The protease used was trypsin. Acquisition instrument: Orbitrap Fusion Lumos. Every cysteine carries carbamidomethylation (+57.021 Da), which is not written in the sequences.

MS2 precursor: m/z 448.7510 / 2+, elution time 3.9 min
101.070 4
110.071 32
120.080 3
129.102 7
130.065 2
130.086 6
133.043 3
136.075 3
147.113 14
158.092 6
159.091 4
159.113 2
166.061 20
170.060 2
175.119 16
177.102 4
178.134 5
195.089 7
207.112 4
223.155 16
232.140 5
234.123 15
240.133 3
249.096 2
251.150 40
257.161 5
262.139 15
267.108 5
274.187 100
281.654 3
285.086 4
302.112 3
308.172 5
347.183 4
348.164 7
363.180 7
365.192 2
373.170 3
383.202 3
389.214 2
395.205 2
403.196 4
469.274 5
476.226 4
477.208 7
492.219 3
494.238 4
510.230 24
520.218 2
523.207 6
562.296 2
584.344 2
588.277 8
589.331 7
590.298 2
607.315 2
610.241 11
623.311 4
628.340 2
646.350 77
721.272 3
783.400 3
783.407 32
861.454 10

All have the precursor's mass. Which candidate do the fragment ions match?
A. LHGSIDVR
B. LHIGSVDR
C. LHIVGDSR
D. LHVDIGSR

Option A, LHGSIDVR. The matched b and y ions number 10 for A, 5 for B, 4 for C and 4 for D.

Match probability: 99%
Identified fragments: immonium H at 110.071, y1-NH3+ at 158.092, y1+ at 175.119, HG internal at 195.089, a2+ at 223.155, b2+ at 251.150, y2-NH3+ at 257.161, y2+ at 274.187, b3+ at 308.172, GSID internal at 373.170, y7-H2O++ at 383.202, y3+ at 389.214, b4+ at 395.205, y5+ at 589.331, b6+ at 623.311, y6-H2O+ at 628.340, y6+ at 646.350, y7+ at 783.407